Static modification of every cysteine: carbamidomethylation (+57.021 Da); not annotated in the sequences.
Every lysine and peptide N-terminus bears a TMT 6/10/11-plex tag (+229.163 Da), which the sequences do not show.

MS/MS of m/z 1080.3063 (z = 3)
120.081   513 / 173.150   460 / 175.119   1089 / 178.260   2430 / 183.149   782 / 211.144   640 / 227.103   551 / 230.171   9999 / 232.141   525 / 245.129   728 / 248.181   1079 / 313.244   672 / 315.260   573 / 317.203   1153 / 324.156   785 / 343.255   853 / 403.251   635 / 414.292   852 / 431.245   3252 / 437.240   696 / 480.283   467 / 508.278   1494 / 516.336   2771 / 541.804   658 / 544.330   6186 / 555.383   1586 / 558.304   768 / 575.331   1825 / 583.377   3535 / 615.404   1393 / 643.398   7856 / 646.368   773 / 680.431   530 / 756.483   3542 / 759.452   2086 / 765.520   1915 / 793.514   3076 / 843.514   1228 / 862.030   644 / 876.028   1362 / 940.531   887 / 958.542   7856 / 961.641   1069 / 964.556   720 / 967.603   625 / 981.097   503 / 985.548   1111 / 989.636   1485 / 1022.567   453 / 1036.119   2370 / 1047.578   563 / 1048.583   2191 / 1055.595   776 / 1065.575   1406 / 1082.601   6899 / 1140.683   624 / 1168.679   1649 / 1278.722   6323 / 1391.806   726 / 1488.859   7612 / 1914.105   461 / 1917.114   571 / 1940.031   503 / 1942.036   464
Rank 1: SNLVISDPIPGAKPLPVPPELAPFVGR
Estimated confidence: 0.99
Mods: only the fixed ones | Elemental formula: C146[13C]8H250N34[15N]2O39 | Error: +2.3 ppm | Matched intensity: 83% | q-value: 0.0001 | Precursor neutral mass: 3237.897 Da | Order taken from the database: P10-K13, P16-V17, P19-E20, P23-V25
Annotated peaks:
120.081   513 = F immonium / 173.150   460 = ? / 175.119   1089 = y1+ / 178.260   2430 = ? / 183.149   782 = internal PI-CO / 211.144   640 = internal PI / 227.103   551 = internal PE / 230.171   9999 = whole tag / 232.141   525 = y2+ / 245.129   728 = internal PF / 248.181   1079 = ? / 313.244   672 = ? / 315.260   573 = ? / 317.203   1153 = b1+ / 324.156   785 = internal PPE / 343.255   853 = ? / 403.251   635 = a2+ / 414.292   852 = ? / 431.245   3252 = b2+ / 437.240   696 = internal PPEL / 480.283   467 = ? / 508.278   1494 = internal PPELA / 516.336   2771 = a3+ / 541.804   658 = y10++ / 544.330   6186 = b3+ / 555.383   1586 = ? / 558.304   768 = y5-NH3+ / 575.331   1825 = y5+ / 583.377   3535 = internal PGAK / 615.404   1393 = a4+ / 643.398   7856 = b4+ / 646.368   773 = y6+ / 680.431   530 = internal PGAKP / 756.483   3542 = b5+ / 759.452   2086 = y7+ / 765.520   1915 = ? / 793.514   3076 = internal PIPGAK / 843.514   1228 = b6+ / 862.030   644 = ? / 876.028   1362 = b13++ / 940.531   887 = b7-H2O+ / 958.542   7856 = b7+ / 961.641   1069 = ? / 964.556   720 = ? / 967.603   625 = ? / 981.097   503 = b15++ / 985.548   1111 = y9+ / 989.636   1485 = ? / 1022.567   453 = ? / 1036.119   2370 = y18++ / 1047.578   563 = ? / 1048.583   2191 = ? / 1055.595   776 = b8+ / 1065.575   1406 = y10-NH3+ / 1082.601   6899 = y10+ / 1140.683   624 = a9+ / 1168.679   1649 = b9+ / 1278.722   6323 = y12+ / 1391.806   726 = y13+ / 1488.859   7612 = y14+ / 1914.105   461 = ? / 1917.114   571 = ? / 1940.031   503 = ? / 1942.036   464 = ?

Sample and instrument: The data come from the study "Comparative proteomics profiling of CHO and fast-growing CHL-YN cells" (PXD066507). The material is from Cricetulus griseus. Experimental condition: tmt channels: CHO-K1-IgG cells, CHL-YN-IgG cells, lung tissue (triplicates); fraction: 24. Digest: trypsin. Run on Orbitrap Fusion Lumos, fragmented with HCD.